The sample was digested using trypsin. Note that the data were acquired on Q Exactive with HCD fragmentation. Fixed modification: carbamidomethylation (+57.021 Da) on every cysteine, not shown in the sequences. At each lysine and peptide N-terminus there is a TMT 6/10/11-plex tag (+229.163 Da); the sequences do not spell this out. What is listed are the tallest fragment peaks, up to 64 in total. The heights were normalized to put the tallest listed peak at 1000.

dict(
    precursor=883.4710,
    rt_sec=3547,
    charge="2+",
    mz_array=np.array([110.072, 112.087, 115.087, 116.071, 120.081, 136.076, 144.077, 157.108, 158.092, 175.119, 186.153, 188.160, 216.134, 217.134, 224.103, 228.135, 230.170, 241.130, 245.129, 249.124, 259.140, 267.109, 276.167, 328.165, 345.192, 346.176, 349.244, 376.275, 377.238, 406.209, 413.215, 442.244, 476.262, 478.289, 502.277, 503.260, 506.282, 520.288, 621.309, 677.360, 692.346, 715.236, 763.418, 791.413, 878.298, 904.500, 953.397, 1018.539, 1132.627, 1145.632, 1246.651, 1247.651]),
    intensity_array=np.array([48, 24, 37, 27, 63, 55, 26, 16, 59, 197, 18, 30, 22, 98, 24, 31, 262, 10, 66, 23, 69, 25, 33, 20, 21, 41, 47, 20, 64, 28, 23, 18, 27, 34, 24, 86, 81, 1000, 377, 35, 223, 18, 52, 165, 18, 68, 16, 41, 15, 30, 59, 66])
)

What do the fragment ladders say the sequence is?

Charge 2+ and m/z 883.4710 put the neutral mass of the precursor at 1764.927 Da.

In the y series, reading runs from the C-terminus and begins at water plus a proton (19.018):
y1 175.119: +156.101 = R
y2 276.167: +101.048 = T
y4 520.288: +244.121 = tentatively F + P, or L/I + M, order unknown
y? 1145.632: +625.344 = residues not identified by this step
Remaining mass between the last y ion and MH+: 620.30 = residues not identified by this step

b ions, from the N-terminus, starting at a proton (1.007):
b1 377.238: +376.231 = F with the terminal +229.16
b2 506.282: +129.044 = E
b3 621.309: +115.027 = D
b4 692.346: +71.037 = A
b5 791.413: +99.067 = V
b6 904.500: +113.087 = L/I
b7 1018.539: +114.039 = N
b9 1246.651: +228.112 = tentatively D + L/I, or E + V, or M + P, order unknown

Sequence with mass gaps: FEDAVLN<gap 228.112><gap 244.121>TR. I and L are not distinguished.

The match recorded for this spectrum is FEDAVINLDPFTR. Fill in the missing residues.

228.112: LD, 228.111 by calculation
244.121: PF, 244.121 by calculation
The whole peptide comes to 1764.925 Da, against 1764.927 measured.

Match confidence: 0.99
What each peak is:
mz,ion
175.12,y1
276.17,y2
520.29,y4
1145.63,y10
377.24,b1
506.28,b2
621.31,b3
692.35,b4
791.41,b5
904.50,b6
1018.54,b7
1246.65,b9
157.11,y1-18
158.09,y1-17
259.14,y2-17
406.21,y3-17
502.28,y4-18
503.26,y4-17
349.24,a1
478.29,a2
763.42,a5
217.13,internal-PF-28
228.14,internal-IN
245.13,internal-PF
249.12,internal-FT
328.17,internal-PFT-18
346.18,internal-PFT
112.09,immonium R-17
120.08,immonium F
230.17,intact tag
1247.65,b9 isotope